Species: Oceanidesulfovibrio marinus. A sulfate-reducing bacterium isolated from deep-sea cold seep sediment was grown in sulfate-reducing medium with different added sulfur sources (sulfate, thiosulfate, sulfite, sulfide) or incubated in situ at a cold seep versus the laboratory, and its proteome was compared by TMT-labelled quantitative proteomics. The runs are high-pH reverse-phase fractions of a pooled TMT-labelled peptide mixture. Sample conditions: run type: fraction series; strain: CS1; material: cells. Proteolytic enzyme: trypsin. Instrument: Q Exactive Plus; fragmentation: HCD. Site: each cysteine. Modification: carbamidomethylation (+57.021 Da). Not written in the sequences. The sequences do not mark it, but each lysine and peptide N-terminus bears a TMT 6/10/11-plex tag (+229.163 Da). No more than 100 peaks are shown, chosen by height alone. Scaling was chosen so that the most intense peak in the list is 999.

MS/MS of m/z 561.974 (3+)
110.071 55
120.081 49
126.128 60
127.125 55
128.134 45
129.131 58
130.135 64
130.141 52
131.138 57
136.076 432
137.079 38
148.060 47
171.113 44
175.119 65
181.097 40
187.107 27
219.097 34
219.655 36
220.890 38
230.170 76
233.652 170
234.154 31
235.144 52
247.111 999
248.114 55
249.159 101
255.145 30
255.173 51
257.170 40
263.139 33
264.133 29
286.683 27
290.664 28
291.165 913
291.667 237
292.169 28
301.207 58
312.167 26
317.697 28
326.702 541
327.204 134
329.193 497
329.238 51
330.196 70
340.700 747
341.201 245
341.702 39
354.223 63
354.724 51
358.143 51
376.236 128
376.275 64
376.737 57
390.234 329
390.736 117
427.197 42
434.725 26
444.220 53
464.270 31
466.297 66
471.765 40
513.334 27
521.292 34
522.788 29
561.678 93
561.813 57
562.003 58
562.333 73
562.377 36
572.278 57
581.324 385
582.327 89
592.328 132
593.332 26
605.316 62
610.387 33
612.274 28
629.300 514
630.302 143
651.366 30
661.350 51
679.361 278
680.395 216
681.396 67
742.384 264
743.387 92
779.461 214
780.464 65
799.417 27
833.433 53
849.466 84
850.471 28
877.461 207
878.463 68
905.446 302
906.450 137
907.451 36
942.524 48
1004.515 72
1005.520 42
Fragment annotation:
175.12  y1 +R
329.19  y3 +GP
444.22  y4 +D
572.28  y5 +Q
629.30  y6 +G
742.38  y7 +L
905.45  y8 +Y
1004.52  y9 +V
329.24  b1 +V
466.30  b2 +H
233.65  b2²⁺
581.32  b3 +D
291.17  b3²⁺
680.40  b4 +V
340.70  b4²⁺
779.46  b5 +V
390.23  b5²⁺
942.52  b6 +Y
471.77  b6²⁺
255.15  y2-NH3
312.17  y3-NH3
427.20  y4-NH3
612.27  y6-NH3
171.11  internal-LG
235.14  internal-VY-CO
263.14  internal-VY
110.07  H immonium
136.08  Y immonium
230.17  tag ion
126.13  reporter ion
127.13  reporter ion
128.13  reporter ion
129.13  reporter ion
130.14  reporter ion
130.14  reporter ion
131.14  reporter ion
137.08  Y immonium 13C
234.15  b2²⁺ 13C
291.67  b3²⁺ 13C
292.17  b3²⁺ 13C2
330.20  y3 13C
341.20  b4²⁺ 13C
341.70  b4²⁺ 13C2
390.74  b5²⁺ 13C
582.33  b3 13C
630.30  y6 13C
681.40  b4 13C
743.39  y7 13C
780.46  b5 13C
906.45  y8 13C
907.45  y8 13C2
1005.52  y9 13C
What it could be:
1. VHDVVYLGQDGPR [0.99]
Modifications: only the fixed ones
Share of listed intensity explained: 64%
Bonds covered: 11 of 12
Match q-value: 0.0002
Protein's organism: Oceanidesulfovibrio marinus
Order taken from the database: G11-P12